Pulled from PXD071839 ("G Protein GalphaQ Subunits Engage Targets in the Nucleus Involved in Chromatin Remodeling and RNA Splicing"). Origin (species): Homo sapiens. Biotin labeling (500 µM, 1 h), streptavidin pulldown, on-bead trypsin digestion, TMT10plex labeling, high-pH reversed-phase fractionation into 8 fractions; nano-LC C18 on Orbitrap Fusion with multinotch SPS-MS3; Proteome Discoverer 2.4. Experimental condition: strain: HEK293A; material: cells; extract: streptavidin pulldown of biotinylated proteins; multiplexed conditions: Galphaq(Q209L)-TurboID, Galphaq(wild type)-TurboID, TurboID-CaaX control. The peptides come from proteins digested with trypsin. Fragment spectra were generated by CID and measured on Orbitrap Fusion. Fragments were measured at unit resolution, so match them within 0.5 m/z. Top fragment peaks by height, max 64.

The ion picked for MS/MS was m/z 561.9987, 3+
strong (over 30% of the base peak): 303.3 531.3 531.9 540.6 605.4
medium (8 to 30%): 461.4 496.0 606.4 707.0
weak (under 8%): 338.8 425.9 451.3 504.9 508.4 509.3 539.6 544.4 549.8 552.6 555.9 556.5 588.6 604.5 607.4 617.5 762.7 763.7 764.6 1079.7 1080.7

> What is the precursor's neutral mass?
1682.974 Da, from (m/z − 1.00728) × 3.

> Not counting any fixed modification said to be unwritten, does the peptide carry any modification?
Yes, the peptide bears a TMTpro tag on the N-terminus and a TMTpro tag on K11.

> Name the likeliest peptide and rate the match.
(tmtpro)-MPLFGASAPGK(tmtpro) - very high

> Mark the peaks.
ion	m/z
y3++	303.3
y4++	338.8
b5++	425.9
y1+	451.3
b6++	461.4
b7-H2O++	496.0
b7++	504.9
y2+	508.4
y2+ M+1	509.3
b8-H2O++	531.3
b8++	540.6
y3+	605.4
y3+ M+1	606.4
b8+	1079.7
b8+ M+1	1080.7

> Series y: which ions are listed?
y1, y2, y3 and y4.

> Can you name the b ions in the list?
b5, b6, b7 and b8.

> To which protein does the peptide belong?
Protein AHNAK2 (AHNAK2, Q8IVF2), residues 682 to 692.